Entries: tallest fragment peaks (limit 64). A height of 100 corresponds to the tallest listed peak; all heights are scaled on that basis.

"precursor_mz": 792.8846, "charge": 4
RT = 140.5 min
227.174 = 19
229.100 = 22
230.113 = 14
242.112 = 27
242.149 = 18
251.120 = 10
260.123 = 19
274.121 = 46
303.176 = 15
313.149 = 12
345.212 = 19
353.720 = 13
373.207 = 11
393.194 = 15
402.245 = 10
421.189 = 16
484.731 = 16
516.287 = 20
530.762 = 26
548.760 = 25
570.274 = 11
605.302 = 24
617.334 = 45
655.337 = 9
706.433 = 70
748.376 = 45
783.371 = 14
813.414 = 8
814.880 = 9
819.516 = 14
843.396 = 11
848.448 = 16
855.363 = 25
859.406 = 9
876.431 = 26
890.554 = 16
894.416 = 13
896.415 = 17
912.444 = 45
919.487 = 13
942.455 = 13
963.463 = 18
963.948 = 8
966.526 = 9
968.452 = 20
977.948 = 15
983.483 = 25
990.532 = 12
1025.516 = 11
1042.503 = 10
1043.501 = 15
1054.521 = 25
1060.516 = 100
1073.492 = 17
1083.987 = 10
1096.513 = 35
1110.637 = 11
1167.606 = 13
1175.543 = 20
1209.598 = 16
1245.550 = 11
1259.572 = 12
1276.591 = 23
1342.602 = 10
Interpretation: AAMFPETLETGTTILSTQTDPSQMTNVQR
Probability: 0.90
PTMs: none | Molecular formula: C133H218N36O49S2 | Theoretical neutral mass: 3167.5115 Da | Error: -0.7 ppm | Intensity explained: 44% | Bonds covered: 12 of 28 | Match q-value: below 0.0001 | Source protein: Junction plakoglobin a (JUP, A0A671TTF4) | Position in protein: 74-102 | Observed mass: 3167.509 Da | Order taken from the database: A1-M3, P5-Q18, Q28-R29
Ion assignments:
int. TGT-H2O: 242.11
int. TGT: 260.12
b3: 274.12
y2: 303.18
int. PSQ: 313.15
int. GTTI: 373.21
a4: 393.19
y3: 402.25
b4: 421.19
y4: 516.29
y9++: 530.76
int. PETLE: 570.27
y5: 617.33
y6: 748.38
b8-H2O: 843.40
y7-NH3: 859.41
y7: 876.43
y8: 963.46
y9-H2O: 1042.50
y9: 1060.52
b10-H2O: 1073.49
y10: 1175.54
y11-NH3: 1259.57
y11: 1276.59

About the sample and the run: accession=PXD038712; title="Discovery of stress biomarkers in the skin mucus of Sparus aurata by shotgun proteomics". Biological source: Sparus aurata. Experimental condition: material: skin mucus; treatment: hypoxia. Cleaved with trypsin. The mass spectrometer was Q Exactive.